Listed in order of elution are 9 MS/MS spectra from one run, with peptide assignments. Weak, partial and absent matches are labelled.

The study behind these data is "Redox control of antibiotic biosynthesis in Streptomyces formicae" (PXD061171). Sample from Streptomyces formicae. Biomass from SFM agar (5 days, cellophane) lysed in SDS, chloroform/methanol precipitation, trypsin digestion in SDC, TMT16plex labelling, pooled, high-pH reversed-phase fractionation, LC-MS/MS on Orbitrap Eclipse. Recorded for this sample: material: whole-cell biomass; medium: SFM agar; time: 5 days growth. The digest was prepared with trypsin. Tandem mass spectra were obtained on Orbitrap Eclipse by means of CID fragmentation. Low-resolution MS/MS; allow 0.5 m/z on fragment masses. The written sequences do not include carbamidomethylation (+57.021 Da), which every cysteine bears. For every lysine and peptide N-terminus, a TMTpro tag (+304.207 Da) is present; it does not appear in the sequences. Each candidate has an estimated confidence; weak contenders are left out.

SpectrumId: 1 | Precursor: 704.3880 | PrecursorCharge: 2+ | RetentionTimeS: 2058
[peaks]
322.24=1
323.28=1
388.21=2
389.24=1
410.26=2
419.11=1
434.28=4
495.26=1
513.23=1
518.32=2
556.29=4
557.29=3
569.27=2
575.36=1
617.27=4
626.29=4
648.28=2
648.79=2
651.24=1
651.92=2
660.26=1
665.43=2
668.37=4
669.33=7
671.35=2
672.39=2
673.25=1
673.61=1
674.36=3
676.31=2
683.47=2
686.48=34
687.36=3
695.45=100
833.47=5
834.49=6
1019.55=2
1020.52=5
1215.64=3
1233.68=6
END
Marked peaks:
ion	m/z
y3	388.21
y5-18	556.29
b4	617.27
y6-17	672.39
y6-17 M+1	673.25
b6	833.47
b8	1019.55
b10-17	1215.64
Match: AAAVTDADGRR with an M+1 precursor (moderate)

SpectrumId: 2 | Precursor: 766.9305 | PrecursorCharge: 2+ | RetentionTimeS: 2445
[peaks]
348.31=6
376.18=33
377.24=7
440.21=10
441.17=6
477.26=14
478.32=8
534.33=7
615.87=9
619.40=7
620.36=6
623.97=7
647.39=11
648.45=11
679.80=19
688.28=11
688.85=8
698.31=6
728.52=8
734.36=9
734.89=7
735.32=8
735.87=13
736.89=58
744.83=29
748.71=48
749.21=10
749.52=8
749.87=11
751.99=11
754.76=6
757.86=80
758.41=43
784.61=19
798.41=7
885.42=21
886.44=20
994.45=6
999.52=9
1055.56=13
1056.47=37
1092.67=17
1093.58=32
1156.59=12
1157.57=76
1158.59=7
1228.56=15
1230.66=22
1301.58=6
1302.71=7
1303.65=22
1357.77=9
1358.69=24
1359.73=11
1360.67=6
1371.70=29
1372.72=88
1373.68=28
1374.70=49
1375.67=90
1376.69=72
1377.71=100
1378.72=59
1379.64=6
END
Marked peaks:
ion	m/z
a1	348.31
b1	376.18
b1 M+1	377.24
y3	440.21
b2	477.26
b3	534.33
a4	619.40
b4	647.39
b5	734.36
parent-18^2	757.86
parent-17^2	758.41
y7	798.41
y8	885.42
y10	1055.56
b9	1092.67
y11	1156.59
b11	1357.77
Match: ATGLSTSAVHQR with an M+1 precursor (moderate)

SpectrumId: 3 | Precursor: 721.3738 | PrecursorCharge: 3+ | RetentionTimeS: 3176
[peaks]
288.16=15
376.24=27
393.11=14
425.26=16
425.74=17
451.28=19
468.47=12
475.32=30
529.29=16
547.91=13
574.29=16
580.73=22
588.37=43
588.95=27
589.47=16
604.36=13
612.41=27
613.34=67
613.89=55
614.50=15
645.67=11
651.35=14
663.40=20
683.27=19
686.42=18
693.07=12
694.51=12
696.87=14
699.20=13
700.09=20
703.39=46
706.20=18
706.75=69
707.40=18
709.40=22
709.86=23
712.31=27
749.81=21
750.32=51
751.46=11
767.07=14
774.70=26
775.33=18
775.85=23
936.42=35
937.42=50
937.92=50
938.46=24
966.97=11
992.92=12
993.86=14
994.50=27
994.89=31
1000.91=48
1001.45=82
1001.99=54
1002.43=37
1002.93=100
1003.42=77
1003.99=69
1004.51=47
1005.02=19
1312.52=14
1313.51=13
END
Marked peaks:
ion	m/z
y2	288.16
y4^2	425.26
y7^2	613.34
y9^2	706.75
b5	750.32
b5 M+1	751.46
b7	936.42
b12^2	937.42
b13^2	993.86
b10	1312.52
b10 M+1	1313.51
Match: GSGEDADNFDKEIR with an M+1 precursor (low)

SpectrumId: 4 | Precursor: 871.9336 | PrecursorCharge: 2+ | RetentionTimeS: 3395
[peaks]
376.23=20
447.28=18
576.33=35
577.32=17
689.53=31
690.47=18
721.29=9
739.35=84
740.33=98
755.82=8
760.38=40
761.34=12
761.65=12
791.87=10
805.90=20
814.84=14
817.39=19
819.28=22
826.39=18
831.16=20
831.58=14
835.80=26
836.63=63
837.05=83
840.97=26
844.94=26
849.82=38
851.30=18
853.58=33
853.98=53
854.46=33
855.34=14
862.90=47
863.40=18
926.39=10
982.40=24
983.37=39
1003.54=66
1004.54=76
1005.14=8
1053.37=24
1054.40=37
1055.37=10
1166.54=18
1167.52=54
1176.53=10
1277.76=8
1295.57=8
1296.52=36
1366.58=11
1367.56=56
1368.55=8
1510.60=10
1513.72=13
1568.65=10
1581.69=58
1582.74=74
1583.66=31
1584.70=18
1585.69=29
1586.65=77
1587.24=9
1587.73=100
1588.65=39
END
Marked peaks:
ion	m/z
b1	376.23
b2	447.28
b3	576.33
b3 M+1	577.32
b4	689.53
y6-18	721.29
y6	739.35
b5	760.38
b5 M+1	761.34
b6	817.39
y7	854.46
y7 M+1	855.34
y9	982.40
b8	1003.54
y10	1053.37
y11	1166.54
y12-18	1277.76
y12	1295.57
y13	1366.58
Match: AAELAGADTATMCR with an M+1 precursor (very high)
Modifications: only the fixed ones
Elemental formula: C64[13C]7H121N19[15N]2O25S2
Calculated monoisotopic mass: 1740.8459 Da
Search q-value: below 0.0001

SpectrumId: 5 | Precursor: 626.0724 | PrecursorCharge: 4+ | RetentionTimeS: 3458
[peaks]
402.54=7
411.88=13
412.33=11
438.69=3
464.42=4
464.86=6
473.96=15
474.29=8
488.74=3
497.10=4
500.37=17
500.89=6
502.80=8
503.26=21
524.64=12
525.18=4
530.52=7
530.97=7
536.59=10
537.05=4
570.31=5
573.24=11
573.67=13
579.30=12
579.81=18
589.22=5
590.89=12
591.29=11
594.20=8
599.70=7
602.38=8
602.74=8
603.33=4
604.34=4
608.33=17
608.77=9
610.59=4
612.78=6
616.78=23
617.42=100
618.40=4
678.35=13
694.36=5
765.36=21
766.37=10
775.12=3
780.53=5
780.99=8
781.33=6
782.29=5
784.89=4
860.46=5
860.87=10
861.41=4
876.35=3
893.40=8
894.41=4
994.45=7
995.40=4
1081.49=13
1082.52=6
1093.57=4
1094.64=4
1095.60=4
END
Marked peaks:
ion	m/z
b3^2	500.37
b5^2	617.42
y6	678.35
y7	765.36
y7 M+1	766.37
y8	893.40
y8 M+1	894.41
y9	994.45
y9 M+1	995.40
y10	1081.49
y10 M+1	1082.52
Match: DKFPHWSTQSGACNTR with an M+1 precursor (very high)
Modifications: only the fixed ones
Elemental formula: C96[13C]14H168N28[15N]4O32S
Calculated monoisotopic mass: 2499.2574 Da
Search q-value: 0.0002

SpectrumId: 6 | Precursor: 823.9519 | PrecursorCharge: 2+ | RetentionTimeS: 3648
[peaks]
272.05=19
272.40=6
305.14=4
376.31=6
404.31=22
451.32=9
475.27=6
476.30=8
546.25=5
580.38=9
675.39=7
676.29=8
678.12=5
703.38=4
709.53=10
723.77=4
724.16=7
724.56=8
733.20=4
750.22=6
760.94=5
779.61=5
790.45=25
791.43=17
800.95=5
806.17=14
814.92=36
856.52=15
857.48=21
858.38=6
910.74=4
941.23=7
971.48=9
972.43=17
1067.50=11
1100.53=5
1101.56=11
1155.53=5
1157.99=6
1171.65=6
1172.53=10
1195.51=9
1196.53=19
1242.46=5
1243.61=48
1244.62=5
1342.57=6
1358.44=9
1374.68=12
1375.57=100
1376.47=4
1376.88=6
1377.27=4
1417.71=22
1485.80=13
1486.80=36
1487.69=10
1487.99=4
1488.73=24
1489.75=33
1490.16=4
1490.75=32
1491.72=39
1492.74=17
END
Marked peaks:
ion	m/z
a1	376.31
b1	404.31
y1	451.32
b2	475.27
b3	546.25
y2	580.38
b4	675.39
y3	709.53
b5	790.45
b5 M+1	791.43
parent-18^2	814.92
y4	856.52
y5	971.48
y6	1100.53
y7	1171.65
b8	1195.51
y8	1242.46
Match: VAAEDFEEK with an M+1 precursor (very high)
Modifications: only the fixed ones
Elemental formula: C61[13C]14H118N12[15N]4O24
Calculated monoisotopic mass: 1644.8856 Da
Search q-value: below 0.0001

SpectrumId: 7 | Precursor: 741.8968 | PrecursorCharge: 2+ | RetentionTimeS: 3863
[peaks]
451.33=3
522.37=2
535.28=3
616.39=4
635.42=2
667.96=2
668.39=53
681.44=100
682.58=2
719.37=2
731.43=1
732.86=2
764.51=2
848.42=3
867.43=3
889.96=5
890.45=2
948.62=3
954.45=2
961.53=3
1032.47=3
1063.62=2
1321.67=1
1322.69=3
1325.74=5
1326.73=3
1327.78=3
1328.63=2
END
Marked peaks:
ion	m/z
b5	890.45
b6	961.53
b7	1032.47
y10	1063.62
Match: NFNPLAAM[Oxidation]AGR with an M+1 precursor (low)

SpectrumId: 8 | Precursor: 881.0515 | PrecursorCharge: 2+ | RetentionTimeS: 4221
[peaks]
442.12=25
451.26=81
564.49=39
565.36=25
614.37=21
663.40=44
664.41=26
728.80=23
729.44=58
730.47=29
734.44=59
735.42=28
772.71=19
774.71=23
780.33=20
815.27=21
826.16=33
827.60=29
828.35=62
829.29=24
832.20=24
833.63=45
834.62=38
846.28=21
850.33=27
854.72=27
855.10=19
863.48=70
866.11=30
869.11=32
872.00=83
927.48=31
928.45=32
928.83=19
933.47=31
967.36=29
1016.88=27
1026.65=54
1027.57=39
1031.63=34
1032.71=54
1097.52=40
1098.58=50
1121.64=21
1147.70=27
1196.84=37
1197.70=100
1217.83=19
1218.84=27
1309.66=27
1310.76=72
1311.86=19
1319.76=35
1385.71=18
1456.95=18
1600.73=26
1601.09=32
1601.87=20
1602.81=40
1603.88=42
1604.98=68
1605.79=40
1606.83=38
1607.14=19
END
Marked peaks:
ion	m/z
b1	442.12
y1	451.26
y2	564.49
b3	614.37
y3	663.40
b4	729.44
b4 M+1	730.47
y4	734.44
y4 M+1	735.42
b5	828.35
b5 M+1	829.29
y5	833.63
b6	927.48
b7	1026.65
b7 M+1	1027.57
y7	1031.63
b8	1097.52
b9	1196.84
y9	1217.83
b10	1309.66
Match: HTADVVVAVIK with an M+1 precursor (very high)
Modifications: only the fixed ones
Elemental formula: C68[13C]14H140N16[15N]4O21
Calculated monoisotopic mass: 1759.0853 Da
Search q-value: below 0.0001

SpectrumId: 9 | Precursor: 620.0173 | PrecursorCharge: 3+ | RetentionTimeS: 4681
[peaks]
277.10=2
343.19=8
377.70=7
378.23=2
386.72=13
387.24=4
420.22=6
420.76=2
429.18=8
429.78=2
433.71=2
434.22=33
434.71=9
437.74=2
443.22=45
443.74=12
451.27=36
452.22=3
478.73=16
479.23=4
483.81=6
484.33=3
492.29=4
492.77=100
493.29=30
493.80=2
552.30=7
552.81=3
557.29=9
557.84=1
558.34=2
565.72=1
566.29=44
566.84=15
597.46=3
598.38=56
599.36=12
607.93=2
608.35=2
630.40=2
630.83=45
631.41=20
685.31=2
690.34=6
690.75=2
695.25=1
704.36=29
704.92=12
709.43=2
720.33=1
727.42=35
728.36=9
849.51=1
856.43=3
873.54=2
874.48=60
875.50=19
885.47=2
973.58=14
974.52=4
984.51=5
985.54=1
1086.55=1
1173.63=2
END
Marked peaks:
ion	m/z
b3^2	343.19
b4^2	386.72
b1	420.22
b5-18^2 or y1-17	434.22
b5^2	443.22
y1	451.27
y1 M+1	452.22
y5-17^2 or y5-18^2	478.73
b6-18^2	483.81
b6^2	492.77
b2	557.29
b7^2	566.29
y2	598.38
y2 M+1	599.36
b8^2	630.83
b3	685.31
b9^2	704.36
y3-18	709.43
y3	727.42
y3 M+1	728.36
y4-18	856.43
y4	874.48
y4 M+1	875.50
b5	885.47
y5	973.58
y5 M+1	974.52
b6	984.51
b6 M+1	985.54
y7	1173.63
Match: N[Deamidated]HQSLVFEFK (very high)
Modifications: deamidation on N1
Elemental formula: C74[13C]14H134N16[15N]4O23
Calculated monoisotopic mass: 1857.0282 Da
Mass error: +1.0 ppm
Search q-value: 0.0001